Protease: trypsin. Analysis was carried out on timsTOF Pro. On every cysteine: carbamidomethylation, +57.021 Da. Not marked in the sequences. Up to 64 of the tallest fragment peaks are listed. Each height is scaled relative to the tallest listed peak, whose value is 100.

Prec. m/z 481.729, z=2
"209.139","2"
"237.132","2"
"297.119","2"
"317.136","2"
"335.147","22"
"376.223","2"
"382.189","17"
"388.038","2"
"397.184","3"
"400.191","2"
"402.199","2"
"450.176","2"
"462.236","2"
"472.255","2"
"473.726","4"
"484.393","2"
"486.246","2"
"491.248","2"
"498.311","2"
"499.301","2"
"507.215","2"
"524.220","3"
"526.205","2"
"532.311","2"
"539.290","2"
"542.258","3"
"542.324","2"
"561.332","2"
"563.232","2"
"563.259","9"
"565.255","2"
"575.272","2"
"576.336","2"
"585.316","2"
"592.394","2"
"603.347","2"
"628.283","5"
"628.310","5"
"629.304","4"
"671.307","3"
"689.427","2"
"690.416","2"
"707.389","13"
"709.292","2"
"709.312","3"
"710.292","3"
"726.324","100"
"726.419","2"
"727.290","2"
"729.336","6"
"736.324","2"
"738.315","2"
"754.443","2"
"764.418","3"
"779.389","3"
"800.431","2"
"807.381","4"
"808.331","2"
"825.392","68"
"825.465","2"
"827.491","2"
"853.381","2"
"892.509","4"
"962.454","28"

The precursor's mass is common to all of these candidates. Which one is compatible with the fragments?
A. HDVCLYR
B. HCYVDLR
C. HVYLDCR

The answer is HVYLDCR, option C. Compare the matched b and y ions: 1 for A, 1 for B and 8 for C.

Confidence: secure
Assigned peaks: 335.147 -> y2, 450.176 -> y3, 563.259 -> y4, 726.324 -> y5, 825.392 -> y6, 237.132 -> b2, 400.191 -> b3, 628.310 -> b5, 317.136 -> y2-H2O, 709.292 -> y5-NH3, 807.381 -> y6-H2O, 382.189 -> b3-H2O, 209.139 -> a2, 962.454 -> precursor, 376.223 -> int(VYL), 491.248 -> int(VYLD)